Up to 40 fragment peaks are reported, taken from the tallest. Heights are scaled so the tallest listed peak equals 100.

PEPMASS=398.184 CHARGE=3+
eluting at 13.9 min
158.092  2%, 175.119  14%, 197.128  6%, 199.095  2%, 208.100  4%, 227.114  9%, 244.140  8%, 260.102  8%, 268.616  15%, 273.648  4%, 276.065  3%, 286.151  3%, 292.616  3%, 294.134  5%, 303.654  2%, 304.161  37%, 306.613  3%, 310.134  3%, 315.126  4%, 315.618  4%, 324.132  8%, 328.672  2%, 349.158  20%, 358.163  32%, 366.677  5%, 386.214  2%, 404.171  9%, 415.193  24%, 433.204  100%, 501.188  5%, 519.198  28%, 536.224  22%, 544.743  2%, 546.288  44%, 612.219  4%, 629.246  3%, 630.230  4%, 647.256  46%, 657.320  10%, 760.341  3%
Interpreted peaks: 175.119 y1 +R; 304.161 y2 +E; 433.204 y3 +E; 546.288 y4 +L; 273.648 y4++; 244.140 b2 +SR; 404.171 b3 +C(cam); 519.198 b4 +D; 260.102 b4++; 647.256 b5 +Q; 324.132 b5++; 760.341 b6 +L; 158.092 y1-NH3; 286.151 y2-H2O; 415.193 y3-H2O; 208.100 y3-H2O++; 657.320 y5-NH3; 328.672 y5-H2O++; 544.743 y8-NH3++; 227.114 b2-NH3; 501.188 b4-H2O; 629.246 b5-H2O; 630.230 b5-NH3; 315.126 b5-H2O++; 315.618 b5-NH3++; 276.065 internal C(cam)D
Match: SRC(cam)DQLEER 0.99
Mods: carbamidomethylation on C3; Elemental formula: C45H77N17O19S; Calculated mass: 1191.5302 Da; Intensity explained: 76%; Cleavages seen: 7 of 8; Measured neutral mass: 1191.530 Da; Order not fixed by the main ion series: S1-R2

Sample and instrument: Conditions of this sample: run type: standard. Ions fragmented via HCD. Material: synthetic peptides.